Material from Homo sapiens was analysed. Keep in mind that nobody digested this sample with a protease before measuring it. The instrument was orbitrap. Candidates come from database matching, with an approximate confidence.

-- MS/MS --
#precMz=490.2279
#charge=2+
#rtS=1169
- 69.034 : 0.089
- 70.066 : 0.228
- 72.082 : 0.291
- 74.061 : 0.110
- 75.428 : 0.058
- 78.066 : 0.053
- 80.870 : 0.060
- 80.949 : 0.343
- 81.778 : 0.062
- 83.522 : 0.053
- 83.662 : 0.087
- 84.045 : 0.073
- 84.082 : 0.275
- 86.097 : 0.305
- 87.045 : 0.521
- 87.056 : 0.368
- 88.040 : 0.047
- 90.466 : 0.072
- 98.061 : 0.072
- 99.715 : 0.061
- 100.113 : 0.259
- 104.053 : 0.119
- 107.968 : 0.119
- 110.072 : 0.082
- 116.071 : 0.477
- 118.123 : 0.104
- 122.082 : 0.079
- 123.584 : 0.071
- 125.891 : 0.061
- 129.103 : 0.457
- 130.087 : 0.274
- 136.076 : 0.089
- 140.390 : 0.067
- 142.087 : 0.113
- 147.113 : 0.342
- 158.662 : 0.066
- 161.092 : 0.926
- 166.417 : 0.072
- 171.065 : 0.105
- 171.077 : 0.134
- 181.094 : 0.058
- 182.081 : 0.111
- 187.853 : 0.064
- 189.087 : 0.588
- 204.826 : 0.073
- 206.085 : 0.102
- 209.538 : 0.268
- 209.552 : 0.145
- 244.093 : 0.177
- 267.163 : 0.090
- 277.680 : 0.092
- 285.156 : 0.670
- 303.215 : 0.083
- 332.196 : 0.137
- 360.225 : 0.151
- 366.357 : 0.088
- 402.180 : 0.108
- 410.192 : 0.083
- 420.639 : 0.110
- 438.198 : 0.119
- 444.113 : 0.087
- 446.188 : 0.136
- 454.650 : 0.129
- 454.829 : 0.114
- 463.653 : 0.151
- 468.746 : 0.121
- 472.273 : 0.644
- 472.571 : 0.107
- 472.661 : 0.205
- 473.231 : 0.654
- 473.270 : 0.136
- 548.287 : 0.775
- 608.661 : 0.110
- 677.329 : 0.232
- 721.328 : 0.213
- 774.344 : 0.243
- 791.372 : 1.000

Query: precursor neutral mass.
978.441 Da, which is the difference m/z − 1.00728 multiplied by 2.

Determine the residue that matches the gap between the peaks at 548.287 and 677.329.
The observed gap, 129.042, agrees with the residue mass of glutamate (E), 129.043.

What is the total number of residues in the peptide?
9 residues in total.

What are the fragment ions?
y1 at 147.113, y3 at 360.225, y5 at 548.287, y6 at 677.329, y7 at 791.372, b2 at 189.087, y1-H2O at 129.103, y1-NH3 at 130.087, y7-NH3 at 774.344, y8-NH3(2+) at 438.198, b2-H2O at 171.077, a2 at 161.092, int GMNV at 402.180, imm. V at 72.082, imm. T at 74.061, imm. E-H2O at 84.045, imm. K-NH3 at 84.082, imm. N at 87.056, imm. M at 104.053

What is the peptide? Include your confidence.
- STNEGMNVK: near certain

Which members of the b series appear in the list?
b2.

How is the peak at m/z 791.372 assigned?
m/z 791.372 represents y7, namely the last 7 residues (NEGMNVK), charge 1+.